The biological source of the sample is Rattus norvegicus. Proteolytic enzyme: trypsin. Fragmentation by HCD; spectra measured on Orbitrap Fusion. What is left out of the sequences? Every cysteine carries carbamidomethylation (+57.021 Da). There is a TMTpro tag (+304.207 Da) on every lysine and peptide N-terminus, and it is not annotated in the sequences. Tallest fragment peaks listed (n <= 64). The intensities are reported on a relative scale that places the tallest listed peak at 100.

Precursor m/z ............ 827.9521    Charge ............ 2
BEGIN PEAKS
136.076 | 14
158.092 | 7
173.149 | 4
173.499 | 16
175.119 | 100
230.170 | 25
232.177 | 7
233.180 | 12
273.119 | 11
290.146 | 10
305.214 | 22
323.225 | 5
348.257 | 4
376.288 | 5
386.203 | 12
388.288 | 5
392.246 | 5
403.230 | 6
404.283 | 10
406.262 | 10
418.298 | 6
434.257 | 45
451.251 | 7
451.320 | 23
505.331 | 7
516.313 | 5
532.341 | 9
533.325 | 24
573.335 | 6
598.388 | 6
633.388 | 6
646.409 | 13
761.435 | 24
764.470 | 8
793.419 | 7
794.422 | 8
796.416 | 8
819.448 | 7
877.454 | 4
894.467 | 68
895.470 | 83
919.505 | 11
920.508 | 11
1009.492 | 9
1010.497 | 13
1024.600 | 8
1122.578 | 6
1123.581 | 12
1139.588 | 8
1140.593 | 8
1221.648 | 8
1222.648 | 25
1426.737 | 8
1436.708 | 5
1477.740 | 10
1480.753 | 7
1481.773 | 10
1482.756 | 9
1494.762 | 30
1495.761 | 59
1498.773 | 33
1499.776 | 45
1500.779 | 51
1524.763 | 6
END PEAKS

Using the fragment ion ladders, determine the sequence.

Given a precursor m/z of 827.9521 and a charge of 2+, the neutral mass equals 1653.890 Da.

Here is the y series, read from the C-terminus and starting from water plus a proton (19.018):
y1 175.119: +156.101 = R
y2 290.146: +115.027 = D
y3 403.230: +113.084 = L/I
y4 516.313: +113.083 = L/I
y5 573.335: +57.022 = G
y7 793.419: +220.084 = a gap consistent with G + Y
y8 894.467: +101.048 = T
y9 1009.492: +115.025 = D
y10 1122.578: +113.086 = L/I
y11 1221.648: +99.070 = V
From the last y ion to the whole peptide (MH+): 433.25 = E with the terminal +304.21

b series | from N-terminus | start H+ (1.007):
b1 434.257: +433.250 = E with the terminal +304.21
b2 533.325: +99.068 = V
b3 646.409: +113.084 = L/I
b4 761.435: +115.026 = D
b6 919.505: +158.070 = a gap consistent with A + S, or G + T
b8 1139.588: +220.083 = a gap consistent with G + Y

Given the precursor mass, the b ion at 919.505 and the y ion at 793.419 break bonds that are 57.02 apart: G
Given the precursor mass, the b ion at 919.505 and the y ion at 573.335 break bonds that are 163.06 apart: Y

Result: EVIDTGYGILDR, 1653.890 Da (calculated). These steps cannot tell L from I.

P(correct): 0.99
Identified fragments: 136.08 (imm(Y)), 158.09 (y1-17), 175.12 (y1), 273.12 (y2-17), 290.15 (y2), 305.21 (intact tag), 386.20 (y3-17), 403.23 (y3), 406.26 (a1), 434.26 (b1), 505.33 (a2), 516.31 (y4), 533.33 (b2), 573.34 (y5), 646.41 (b3), 761.44 (b4), 793.42 (y7), 894.47 (y8), 919.51 (b6), 920.51 (b6 M+1), 1009.49 (y9), 1122.58 (y10), 1139.59 (b8), 1140.59 (b8 M+1), 1221.65 (y11)